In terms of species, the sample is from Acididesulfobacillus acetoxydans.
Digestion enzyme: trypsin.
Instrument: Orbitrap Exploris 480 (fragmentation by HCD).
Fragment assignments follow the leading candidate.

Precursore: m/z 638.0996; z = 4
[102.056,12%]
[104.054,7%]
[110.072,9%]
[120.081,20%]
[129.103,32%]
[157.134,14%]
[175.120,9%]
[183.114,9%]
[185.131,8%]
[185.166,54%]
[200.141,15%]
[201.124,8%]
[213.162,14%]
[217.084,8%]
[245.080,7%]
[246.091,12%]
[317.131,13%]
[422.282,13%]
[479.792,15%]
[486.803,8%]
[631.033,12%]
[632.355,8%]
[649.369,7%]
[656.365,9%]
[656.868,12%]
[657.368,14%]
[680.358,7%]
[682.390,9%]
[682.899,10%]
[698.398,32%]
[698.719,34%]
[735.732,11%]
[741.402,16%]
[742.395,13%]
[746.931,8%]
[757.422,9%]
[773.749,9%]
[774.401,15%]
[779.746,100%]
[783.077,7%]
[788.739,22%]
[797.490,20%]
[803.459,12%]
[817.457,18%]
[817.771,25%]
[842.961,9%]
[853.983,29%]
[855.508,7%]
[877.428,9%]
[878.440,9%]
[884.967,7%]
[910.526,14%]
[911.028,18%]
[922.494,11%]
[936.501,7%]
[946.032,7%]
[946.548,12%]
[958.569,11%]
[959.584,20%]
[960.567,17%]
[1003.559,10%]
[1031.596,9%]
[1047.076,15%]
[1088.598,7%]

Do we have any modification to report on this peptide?
No, nothing to report.

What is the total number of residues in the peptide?
The peptide is 22 residues long.

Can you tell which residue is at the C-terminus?
Arginine, R.

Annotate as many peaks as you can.
m/z 779.746: y20^3
m/z 185.166: a2
m/z 853.983: y14^2
m/z 911.028: y15^2 M+1
m/z 741.402: y19^3
m/z 1047.076: y18^2
m/z 910.526: y15^2
m/z 213.162: b2
m/z 422.282: y7^2
m/z 102.056: Imm-E
m/z 803.459: y13^2
m/z 631.033: y16^3
m/z 1003.559: y17^2
m/z 175.120: y1
m/z 682.390: y11^2
m/z 486.803: y8^2
m/z 946.032: y16^2

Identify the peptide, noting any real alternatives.
VIDESDALTNKLYDEIRAKTVR (99%)